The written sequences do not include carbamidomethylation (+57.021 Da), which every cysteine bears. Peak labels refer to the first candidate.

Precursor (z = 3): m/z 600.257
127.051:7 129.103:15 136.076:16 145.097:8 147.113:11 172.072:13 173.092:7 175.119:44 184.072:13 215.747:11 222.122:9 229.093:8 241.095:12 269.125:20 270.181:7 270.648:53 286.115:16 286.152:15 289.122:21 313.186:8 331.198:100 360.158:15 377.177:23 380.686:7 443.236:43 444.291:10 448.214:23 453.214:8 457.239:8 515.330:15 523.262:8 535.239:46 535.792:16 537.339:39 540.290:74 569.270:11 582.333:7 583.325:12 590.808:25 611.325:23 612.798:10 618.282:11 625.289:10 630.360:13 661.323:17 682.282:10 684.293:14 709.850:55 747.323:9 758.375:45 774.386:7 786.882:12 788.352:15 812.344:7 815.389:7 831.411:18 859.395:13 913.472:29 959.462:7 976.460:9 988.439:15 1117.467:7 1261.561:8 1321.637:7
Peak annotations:
136.076,imm(Y)
145.097,a2
173.092,b2
175.119,y1
377.177,y3
448.214,y4
535.239,y5
618.282,y6-CH4SO
625.289,b6
682.282,y6
747.323,y7-CH4SO
788.352,b7
859.395,b8
988.439,b9
1117.467,b10
Match: ATVTHDYAEEM[+15.9949]SASDR (very strong)
Modified residues: oxidation on M11 | Calculated mass: 1797.7476 Da | Matched intensity: 22% | Bonds covered: 10 of 15 | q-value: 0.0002 | Taxon: Ectocarpus siliculosus | Neutral mass: 1797.749 Da
Further peaks fit a co-eluting peptide: GGGGGPPPHQQGYAPPGGGR (3+), giving b3 172.072, b4 229.093, b5 286.115, y5 443.236, y6 540.290, y7 611.325, y8 774.386, y9 831.411, y10 959.462, b14 1261.561, y13 1321.637

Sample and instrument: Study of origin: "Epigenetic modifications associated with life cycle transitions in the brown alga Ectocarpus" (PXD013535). The sample material stems from Ectocarpus siliculosus. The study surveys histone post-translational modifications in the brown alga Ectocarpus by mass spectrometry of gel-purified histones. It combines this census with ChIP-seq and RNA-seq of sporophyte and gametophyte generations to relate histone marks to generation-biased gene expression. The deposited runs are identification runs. Recorded for this sample: strain: Ec32; material: histones from isolated nuclei; extract: acid-extracted histones, SDS-PAGE gel band, protease digest. Proteins were digested with trypsin. Tandem mass spectra were obtained on Q Exactive HF-X by means of HCD fragmentation.